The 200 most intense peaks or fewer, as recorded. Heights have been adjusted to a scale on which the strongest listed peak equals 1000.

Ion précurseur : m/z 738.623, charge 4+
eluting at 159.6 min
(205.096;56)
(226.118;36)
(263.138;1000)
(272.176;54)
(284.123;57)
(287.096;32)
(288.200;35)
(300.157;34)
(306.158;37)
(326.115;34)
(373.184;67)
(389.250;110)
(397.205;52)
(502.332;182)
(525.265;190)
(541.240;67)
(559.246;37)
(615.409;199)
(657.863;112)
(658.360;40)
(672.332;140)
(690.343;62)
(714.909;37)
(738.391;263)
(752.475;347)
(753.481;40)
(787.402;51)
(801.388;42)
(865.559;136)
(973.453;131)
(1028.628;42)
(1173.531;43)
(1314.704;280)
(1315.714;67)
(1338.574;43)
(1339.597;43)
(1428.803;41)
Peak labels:
205.096  b2
287.096  int GND
288.200  y2
389.250  y3
502.332  y4
559.246  b6-NH3
615.409  y5
657.863  y11++
658.360  y11++ 13C
752.475  y6
753.481  y6 13C
801.388  b8-H2O
865.559  y7
1028.628  y8
1173.531  b12-H2O
1314.704  y11
1315.714  y11 13C
1338.574  b13
Best hit: GFGSLNDKGEGEFWLGNDYLHLLTLR
Confidence: 0.90
Other possibilities: none in contention
Chemical formula: C135H199N35O40
Share of listed intensity explained: 43%
Bond coverage: 10 of 25
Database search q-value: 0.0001

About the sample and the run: Enzyme used for proteolysis: trypsin. Tandem mass spectra were obtained on Q Exactive Plus.